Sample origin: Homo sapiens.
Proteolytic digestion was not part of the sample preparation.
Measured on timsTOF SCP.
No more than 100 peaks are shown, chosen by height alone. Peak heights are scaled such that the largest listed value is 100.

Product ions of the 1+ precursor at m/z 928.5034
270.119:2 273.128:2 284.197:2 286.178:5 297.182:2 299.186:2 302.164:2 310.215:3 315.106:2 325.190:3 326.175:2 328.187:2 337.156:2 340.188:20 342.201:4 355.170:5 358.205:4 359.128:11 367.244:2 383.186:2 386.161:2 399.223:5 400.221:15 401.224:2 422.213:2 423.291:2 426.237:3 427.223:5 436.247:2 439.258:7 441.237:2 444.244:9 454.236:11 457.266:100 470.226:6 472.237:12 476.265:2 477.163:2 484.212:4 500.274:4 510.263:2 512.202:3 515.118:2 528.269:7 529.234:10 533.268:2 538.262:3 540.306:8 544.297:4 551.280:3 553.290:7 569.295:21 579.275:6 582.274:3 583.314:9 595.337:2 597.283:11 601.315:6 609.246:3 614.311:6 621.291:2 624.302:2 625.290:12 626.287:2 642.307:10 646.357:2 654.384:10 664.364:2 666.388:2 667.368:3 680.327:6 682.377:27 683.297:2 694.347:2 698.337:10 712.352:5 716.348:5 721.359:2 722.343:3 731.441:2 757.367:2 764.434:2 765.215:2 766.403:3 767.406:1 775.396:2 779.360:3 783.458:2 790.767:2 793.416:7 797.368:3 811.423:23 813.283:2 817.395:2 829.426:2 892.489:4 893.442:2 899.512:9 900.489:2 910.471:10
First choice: VLDGSPIEV
Chance of being right: 99%
Modified residues: none; Error: +5.2 ppm; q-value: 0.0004; Protein's organism: Homo sapiens; Measured neutral mass: 927.496 Da; Order taken from the database: none
Labelled peaks:
457.266: y4
544.297: y5
601.315: y6
716.348: y7
829.426: y8
328.187: b3
472.237: b5
569.295: b6
682.377: b7
811.423: b8
342.201: y3-H2O
439.258: y4-H2O
583.314: y6-H2O
698.337: y7-H2O
454.236: b5-H2O
551.280: b6-H2O
664.364: b7-H2O
793.416: b8-H2O
444.244: a5
654.384: a7
340.188: int. PIE
427.223: int. SPIE